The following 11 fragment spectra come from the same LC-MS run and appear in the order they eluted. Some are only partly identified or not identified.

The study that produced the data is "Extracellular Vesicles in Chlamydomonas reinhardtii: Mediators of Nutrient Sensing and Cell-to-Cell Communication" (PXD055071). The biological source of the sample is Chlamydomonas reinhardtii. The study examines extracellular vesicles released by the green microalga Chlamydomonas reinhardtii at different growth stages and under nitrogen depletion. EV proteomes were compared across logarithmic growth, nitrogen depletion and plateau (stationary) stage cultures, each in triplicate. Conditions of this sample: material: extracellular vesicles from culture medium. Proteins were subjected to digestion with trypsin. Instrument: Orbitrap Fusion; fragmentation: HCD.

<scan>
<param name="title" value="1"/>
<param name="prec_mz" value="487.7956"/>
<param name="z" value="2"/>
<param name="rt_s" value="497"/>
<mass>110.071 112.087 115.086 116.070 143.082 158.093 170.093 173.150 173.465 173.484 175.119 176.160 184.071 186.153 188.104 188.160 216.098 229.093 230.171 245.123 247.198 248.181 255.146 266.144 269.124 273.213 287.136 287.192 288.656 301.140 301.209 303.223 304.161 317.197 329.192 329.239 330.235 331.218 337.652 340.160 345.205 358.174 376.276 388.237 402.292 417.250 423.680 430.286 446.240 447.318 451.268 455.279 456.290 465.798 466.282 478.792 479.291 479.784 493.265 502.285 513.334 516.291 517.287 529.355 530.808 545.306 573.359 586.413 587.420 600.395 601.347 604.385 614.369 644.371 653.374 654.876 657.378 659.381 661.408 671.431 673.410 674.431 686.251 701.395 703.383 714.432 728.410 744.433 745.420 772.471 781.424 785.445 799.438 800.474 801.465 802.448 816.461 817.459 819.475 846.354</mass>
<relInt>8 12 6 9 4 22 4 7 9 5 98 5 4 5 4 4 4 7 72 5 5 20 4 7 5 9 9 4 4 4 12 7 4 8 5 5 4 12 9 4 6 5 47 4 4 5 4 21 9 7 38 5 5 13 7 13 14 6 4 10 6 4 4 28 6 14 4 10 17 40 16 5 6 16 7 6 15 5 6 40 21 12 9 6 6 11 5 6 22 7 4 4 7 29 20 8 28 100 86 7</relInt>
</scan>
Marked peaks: 175.119 y1 +R, 304.161 y2 +E, 446.240 y4 +AA, 545.306 y5 +V, 644.371 y6 +V, 331.218 b1 +(tmt)-T, 430.286 b2 +V, 529.355 b3 +V, 600.395 b4 +A, 671.431 b5 +A, 800.474 b6 +E, 158.093 y1-NH3, 287.136 y2-NH3, 358.174 y3-NH3, 303.223 a1, 402.292 a2, 478.792 prec-H2O(2+), 112.087 imm. R-NH3, 230.171 tag ion, 479.291 prec-H2O(2+) M+1
Plausible peptides:
1. (tmt)-TVVAAER (leaning, 75%)

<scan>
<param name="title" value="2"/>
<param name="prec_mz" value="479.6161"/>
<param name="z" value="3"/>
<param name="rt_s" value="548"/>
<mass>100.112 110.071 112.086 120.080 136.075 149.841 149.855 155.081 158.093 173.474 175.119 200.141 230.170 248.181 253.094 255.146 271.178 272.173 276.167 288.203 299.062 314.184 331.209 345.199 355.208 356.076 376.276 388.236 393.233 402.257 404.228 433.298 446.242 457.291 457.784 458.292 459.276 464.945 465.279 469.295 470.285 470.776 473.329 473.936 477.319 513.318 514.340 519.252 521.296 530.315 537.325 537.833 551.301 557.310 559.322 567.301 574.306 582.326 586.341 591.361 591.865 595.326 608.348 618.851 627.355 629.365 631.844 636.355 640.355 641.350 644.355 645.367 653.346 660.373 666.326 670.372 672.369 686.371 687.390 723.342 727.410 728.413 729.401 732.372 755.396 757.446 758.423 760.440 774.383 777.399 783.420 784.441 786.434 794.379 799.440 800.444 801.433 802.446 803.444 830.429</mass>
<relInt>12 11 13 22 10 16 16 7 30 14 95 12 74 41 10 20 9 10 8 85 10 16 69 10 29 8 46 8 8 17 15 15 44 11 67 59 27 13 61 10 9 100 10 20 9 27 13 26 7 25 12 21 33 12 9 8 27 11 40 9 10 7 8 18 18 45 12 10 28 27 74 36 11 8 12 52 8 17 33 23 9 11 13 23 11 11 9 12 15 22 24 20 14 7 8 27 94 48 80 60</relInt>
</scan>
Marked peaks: no ion series assigned
Plausible peptides: none found

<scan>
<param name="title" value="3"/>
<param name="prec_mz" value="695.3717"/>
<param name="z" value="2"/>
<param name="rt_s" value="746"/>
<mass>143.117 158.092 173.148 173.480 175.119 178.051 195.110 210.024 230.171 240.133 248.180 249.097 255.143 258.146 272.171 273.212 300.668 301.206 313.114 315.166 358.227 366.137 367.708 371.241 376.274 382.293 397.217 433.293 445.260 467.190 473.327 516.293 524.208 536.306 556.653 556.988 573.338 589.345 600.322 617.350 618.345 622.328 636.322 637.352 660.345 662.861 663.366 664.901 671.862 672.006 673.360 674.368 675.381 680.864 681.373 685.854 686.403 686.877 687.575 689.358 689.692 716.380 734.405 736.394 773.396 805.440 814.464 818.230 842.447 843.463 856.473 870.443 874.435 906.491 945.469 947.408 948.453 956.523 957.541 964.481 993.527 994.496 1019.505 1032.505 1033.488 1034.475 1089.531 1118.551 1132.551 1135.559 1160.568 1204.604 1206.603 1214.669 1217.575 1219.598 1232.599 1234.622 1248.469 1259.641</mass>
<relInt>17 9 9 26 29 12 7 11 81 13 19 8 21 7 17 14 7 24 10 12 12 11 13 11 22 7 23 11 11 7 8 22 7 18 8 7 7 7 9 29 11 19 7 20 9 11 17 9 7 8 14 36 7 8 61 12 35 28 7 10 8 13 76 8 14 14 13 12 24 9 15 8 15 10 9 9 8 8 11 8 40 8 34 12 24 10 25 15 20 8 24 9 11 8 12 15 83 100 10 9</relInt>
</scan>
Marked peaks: 175.119 y1 +R, 272.171 y2 +P, 773.396 y7, 874.435 y8 +T, 1089.531 y11 +ASG, 301.206 b1 +(tmt)-A, 516.293 b4 +ASG, 617.350 b5 +T, 1118.551 b10, 158.092 y1-NH3, 255.143 y2-NH3, 273.212 a1, 589.345 a5, 663.366 prec-CH4SO(2+), 230.171 tag ion
Plausible peptides:
1. (tmt)-AASGTM(ox)PVGTPR (doubtful, 35%)

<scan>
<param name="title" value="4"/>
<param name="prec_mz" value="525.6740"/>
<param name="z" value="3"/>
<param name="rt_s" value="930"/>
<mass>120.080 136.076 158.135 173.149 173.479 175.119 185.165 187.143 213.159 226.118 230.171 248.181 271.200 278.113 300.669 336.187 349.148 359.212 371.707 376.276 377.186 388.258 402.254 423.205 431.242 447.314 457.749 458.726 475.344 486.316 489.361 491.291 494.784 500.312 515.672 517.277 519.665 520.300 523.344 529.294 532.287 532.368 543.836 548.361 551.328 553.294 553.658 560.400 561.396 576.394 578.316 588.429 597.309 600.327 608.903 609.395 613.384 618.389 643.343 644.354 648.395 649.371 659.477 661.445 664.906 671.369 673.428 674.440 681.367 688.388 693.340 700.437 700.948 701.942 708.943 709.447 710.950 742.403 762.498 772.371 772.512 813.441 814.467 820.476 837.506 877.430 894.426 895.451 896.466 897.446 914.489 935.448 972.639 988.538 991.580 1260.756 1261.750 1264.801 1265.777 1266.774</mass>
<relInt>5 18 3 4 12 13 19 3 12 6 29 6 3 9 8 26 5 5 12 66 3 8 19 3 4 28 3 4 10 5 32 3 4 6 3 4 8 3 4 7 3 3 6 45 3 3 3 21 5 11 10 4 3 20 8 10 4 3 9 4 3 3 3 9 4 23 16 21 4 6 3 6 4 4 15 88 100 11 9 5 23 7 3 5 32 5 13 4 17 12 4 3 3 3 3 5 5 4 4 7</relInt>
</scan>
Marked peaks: 376.276 y1 +K(tmt), 489.361 y2 +L, 576.394 y3 +S, 772.512 y5 +PV, 608.903 y7(2+) +SK(tmt), 359.212 b1 +(tmt)-E, 402.254 b3(2+) +SK(tmt), 500.312 b5(2+) +PV, 543.836 b6(2+) +S, 519.665 prec-H2O(3+), 230.171 tag ion
Plausible peptides:
1. (tmt)-ESK(tmt)PVSLK(tmt) (tentative, 50%)

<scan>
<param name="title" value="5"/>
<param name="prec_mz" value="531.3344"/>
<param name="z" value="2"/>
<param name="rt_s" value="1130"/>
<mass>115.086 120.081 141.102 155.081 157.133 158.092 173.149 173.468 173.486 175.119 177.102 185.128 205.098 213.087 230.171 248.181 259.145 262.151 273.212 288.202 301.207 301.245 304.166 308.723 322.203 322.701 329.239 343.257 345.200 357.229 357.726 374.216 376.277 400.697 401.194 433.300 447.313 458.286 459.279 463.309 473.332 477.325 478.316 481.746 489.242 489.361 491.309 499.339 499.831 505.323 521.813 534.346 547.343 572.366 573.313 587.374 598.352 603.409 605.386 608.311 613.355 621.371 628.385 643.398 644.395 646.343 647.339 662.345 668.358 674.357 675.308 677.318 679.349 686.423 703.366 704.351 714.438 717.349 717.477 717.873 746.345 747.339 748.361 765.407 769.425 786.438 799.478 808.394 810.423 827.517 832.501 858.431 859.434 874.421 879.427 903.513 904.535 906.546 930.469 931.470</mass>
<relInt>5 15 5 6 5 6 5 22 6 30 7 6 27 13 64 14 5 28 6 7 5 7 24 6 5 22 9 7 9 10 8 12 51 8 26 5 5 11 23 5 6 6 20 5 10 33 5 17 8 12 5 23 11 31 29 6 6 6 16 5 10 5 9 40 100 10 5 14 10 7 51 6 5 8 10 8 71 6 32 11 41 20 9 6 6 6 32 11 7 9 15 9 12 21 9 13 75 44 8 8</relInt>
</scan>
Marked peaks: no ion series assigned
Plausible peptides: not identified

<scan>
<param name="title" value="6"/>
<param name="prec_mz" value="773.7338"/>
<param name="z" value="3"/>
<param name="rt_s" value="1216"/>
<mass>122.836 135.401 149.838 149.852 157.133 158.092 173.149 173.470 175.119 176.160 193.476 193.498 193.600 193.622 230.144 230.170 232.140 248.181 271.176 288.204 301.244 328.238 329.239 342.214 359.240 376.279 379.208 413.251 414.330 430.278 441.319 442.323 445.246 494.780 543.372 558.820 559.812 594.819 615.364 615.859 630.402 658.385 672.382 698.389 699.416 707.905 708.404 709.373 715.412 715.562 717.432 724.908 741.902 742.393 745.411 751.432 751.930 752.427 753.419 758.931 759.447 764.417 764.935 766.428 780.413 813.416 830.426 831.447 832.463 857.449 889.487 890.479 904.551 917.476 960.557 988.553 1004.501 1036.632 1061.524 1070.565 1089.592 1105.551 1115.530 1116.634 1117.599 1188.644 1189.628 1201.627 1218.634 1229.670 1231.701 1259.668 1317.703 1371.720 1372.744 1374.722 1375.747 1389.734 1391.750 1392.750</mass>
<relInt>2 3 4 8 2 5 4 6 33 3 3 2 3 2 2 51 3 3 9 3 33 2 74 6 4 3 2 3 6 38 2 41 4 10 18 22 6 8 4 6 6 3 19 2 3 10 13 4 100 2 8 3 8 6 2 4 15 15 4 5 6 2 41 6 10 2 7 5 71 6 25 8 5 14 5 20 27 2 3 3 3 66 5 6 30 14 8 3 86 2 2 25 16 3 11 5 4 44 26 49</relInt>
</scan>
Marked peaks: no ion series assigned
Plausible peptides: none found
A peptide near this m/z would explain some peaks: (tmt)-VITSSDGVEAAIR, 2+, precursor 773.94. Ions: 175.119 y1, 288.204 y2, 359.240 y3, 430.278 y4, 442.323 b2, 543.372 b3, 630.402 b4, 658.385 y6, 715.412 y7, 717.432 b5, 832.463 b6, 889.487 b7, 988.553 b8, 1004.501 y10, 1105.551 y11, 1117.599 b9, 1218.634 y12, 1259.668 b11, 1372.744 b12

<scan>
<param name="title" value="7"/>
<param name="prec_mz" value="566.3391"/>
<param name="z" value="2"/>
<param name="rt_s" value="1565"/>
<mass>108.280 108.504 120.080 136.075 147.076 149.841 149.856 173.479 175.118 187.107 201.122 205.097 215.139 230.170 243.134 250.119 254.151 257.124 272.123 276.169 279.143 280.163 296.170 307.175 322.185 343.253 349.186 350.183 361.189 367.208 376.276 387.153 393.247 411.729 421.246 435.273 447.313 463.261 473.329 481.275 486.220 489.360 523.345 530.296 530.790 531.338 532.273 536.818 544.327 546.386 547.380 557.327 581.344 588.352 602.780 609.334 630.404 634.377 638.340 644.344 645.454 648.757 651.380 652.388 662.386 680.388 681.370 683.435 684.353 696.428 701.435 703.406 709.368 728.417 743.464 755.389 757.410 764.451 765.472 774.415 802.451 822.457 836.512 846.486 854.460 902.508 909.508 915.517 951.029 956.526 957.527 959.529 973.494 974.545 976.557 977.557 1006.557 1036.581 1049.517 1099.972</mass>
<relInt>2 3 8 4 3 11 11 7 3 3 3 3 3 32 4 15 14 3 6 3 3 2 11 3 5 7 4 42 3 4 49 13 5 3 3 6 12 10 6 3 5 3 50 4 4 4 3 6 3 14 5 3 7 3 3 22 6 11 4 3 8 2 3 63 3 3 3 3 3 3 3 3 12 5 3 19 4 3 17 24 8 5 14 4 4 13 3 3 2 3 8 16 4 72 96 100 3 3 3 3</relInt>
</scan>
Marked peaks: no ion series assigned
Plausible peptides: no confident match

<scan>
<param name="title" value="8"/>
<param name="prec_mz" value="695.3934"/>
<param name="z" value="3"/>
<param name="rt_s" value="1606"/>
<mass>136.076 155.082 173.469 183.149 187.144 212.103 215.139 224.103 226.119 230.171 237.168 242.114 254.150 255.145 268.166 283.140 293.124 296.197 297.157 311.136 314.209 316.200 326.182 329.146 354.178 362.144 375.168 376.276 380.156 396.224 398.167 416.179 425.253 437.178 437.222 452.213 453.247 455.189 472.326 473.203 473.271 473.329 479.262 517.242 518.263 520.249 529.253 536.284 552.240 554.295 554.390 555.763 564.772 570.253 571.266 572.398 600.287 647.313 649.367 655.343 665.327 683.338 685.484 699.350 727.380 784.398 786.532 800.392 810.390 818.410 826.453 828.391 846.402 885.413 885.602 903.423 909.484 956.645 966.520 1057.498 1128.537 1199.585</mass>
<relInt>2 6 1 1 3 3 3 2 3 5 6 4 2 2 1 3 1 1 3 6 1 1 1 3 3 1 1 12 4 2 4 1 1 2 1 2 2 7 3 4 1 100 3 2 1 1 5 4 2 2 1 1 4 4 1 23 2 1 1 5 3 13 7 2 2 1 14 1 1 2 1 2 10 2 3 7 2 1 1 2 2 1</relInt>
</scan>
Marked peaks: no ion series assigned
Plausible peptides: unidentified

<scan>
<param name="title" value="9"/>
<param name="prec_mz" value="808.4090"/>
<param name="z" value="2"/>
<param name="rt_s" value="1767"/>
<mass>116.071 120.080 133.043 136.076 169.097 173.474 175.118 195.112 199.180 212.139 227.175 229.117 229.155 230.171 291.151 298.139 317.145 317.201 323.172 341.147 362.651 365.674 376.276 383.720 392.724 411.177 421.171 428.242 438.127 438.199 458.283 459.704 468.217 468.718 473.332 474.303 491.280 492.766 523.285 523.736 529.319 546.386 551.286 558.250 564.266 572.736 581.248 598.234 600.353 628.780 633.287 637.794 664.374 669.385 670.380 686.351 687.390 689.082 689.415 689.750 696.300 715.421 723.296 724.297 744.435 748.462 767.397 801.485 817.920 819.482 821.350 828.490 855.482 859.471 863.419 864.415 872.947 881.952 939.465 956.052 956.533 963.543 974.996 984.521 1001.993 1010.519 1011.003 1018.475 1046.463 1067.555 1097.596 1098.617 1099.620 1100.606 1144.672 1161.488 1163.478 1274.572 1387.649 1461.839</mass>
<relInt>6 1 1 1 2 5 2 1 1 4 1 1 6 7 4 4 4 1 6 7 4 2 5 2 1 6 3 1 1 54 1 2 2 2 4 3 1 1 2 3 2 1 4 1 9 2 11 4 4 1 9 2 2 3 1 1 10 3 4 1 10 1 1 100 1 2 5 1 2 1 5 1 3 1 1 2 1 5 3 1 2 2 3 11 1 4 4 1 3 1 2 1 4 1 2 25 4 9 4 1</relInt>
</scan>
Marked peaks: 116.071 y1 +P, 229.155 y2 +L, 317.201 b1 +(tmt)-S, 564.266 b3 +SC(cam), 724.297 b4 +C(cam), 821.350 b5 +P, 1046.463 b7 +PQ, 1161.488 b8 +D, 1274.572 b9 +L, 1387.649 b10 +L, 696.300 a4, 323.172 int. PPQ, 341.147 int. PQD, 438.199 int. PPQD, 551.286 int. PPQDL, 133.043 imm. C(cam), 230.171 tag ion
Plausible peptides:
1. (tmt)-SSC(cam)C(cam)PPQDLLLP (fairly confident, 95%)

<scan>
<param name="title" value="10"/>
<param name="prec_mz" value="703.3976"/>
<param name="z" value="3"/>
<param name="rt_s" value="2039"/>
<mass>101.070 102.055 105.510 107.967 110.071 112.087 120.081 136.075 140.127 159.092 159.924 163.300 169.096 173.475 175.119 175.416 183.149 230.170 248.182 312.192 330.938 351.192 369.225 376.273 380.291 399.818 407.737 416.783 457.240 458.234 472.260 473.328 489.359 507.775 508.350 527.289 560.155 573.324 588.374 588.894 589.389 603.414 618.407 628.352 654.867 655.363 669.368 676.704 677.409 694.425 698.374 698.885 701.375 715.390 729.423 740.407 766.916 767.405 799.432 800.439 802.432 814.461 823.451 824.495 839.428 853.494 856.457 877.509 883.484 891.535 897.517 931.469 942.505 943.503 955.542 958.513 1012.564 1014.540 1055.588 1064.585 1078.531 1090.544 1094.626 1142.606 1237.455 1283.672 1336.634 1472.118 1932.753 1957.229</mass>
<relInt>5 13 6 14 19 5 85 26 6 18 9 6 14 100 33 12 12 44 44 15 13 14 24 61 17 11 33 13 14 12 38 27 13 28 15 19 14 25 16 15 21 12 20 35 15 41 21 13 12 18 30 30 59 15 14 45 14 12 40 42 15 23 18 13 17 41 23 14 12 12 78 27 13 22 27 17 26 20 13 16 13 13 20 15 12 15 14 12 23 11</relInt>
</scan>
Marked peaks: 175.119 y1 +R, 369.225 y3 +PP, 527.289 y5 +AS, 669.368 y7 +AA, 740.407 y8 +A, 853.494 y9 +L, 1094.626 y11 +QL, 573.324 b4, 701.375 b5 +Q, 814.461 b6 +L, 943.503 b7 +E, 1014.540 b8 +A, 1142.606 b9 +Q, 101.070 imm. Q, 102.055 imm. E, 112.087 imm. R-NH3, 230.170 tag ion
Plausible peptides:
1. (tmt)-NSAAQLEAQLLAAAASPPR (confident, 98%)

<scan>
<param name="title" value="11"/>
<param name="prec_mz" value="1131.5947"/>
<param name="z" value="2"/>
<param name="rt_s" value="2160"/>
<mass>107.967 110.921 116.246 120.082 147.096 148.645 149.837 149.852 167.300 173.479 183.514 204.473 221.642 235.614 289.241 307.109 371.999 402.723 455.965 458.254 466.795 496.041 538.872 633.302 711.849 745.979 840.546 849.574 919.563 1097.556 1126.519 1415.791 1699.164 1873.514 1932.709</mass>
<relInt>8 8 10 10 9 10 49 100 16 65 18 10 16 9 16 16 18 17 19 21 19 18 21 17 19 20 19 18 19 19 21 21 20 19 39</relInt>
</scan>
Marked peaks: no ion series assigned
Plausible peptides: no confident match